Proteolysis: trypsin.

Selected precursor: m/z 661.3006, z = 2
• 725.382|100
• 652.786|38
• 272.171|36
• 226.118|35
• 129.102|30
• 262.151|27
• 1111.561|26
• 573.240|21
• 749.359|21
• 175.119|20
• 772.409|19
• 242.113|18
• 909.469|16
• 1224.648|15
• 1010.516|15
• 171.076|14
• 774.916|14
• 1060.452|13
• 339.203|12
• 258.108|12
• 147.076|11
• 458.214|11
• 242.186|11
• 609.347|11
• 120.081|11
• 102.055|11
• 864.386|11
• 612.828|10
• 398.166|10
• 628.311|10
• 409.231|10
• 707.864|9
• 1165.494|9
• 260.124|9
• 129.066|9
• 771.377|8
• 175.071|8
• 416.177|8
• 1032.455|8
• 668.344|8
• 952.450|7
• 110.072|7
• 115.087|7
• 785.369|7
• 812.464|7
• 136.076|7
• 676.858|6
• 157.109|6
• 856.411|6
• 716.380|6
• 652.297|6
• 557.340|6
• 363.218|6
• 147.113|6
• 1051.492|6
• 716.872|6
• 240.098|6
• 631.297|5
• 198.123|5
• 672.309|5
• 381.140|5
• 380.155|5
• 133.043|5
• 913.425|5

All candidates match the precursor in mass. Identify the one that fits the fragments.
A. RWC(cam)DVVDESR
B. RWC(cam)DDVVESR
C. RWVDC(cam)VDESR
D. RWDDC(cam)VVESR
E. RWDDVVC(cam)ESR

Answer: E (RWDDVVC(cam)ESR).

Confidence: almost certain, 99%
Fragment annotation: y1 = 175.119 | y2 = 262.151 | y6 = 749.359 | y7 = 864.386 | y9 = 1165.494 | b3 = 458.214 | b4 = 573.240 | b5 = 672.309 | b6 = 771.377 | b8 = 1060.452 | y1-18 = 157.109 | a8 = 1032.455 | parent-18^2 = 652.297 | parent-17^2 = 652.786 | immonium E = 102.055 | immonium C(cam) = 133.043